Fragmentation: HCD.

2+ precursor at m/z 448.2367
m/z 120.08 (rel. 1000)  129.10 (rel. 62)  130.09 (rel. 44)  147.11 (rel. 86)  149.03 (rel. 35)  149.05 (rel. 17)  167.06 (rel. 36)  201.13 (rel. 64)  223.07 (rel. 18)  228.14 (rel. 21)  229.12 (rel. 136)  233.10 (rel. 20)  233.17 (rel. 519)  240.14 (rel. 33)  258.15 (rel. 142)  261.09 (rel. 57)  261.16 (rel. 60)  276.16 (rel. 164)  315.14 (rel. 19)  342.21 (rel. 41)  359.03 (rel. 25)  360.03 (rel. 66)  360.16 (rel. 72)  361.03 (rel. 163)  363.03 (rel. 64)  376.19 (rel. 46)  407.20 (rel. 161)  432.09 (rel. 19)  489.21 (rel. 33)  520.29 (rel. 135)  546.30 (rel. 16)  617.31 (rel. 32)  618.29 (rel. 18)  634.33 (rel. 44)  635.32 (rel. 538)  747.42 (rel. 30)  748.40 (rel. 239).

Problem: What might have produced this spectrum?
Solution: FLN(deam)LMEK
ID confidence: 99%
Not ruled out: none close

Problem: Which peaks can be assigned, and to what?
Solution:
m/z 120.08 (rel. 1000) [imm(F)]  129.10 (rel. 62) [y1-H2O]  130.09 (rel. 44) [y1-NH3]  147.11 (rel. 86) [y1]  149.03 (rel. 35) [none]  149.05 (rel. 17) [none]  167.06 (rel. 36) [none]  201.13 (rel. 64) [int LN(deam)-CO]  223.07 (rel. 18) [none]  228.14 (rel. 21) [none]  229.12 (rel. 136) [int LN(deam)]  233.10 (rel. 20) [int ME-CO]  233.17 (rel. 519) [a2]  240.14 (rel. 33) [none]  258.15 (rel. 142) [y2-H2O]  261.09 (rel. 57) [int ME]  261.16 (rel. 60) [b2]  276.16 (rel. 164) [y2]  315.14 (rel. 19) [none]  342.21 (rel. 41) [int LN(deam)L]  359.03 (rel. 25) [none]  360.03 (rel. 66) [none]  360.16 (rel. 72) [int N(deam)LM]  361.03 (rel. 163) [none]  363.03 (rel. 64) [none]  376.19 (rel. 46) [b3]  407.20 (rel. 161) [y3]  432.09 (rel. 19) [none]  489.21 (rel. 33) [int N(deam)LME]  520.29 (rel. 135) [y4]  546.30 (rel. 16) [none]  617.31 (rel. 32) [y5-H2O]  618.29 (rel. 18) [y5-NH3]  634.33 (rel. 44) [none]  635.32 (rel. 538) [y5]  747.42 (rel. 30) [none]  748.40 (rel. 239) [y6].

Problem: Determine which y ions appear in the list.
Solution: y1, y2, y3, y4, y5 and y6.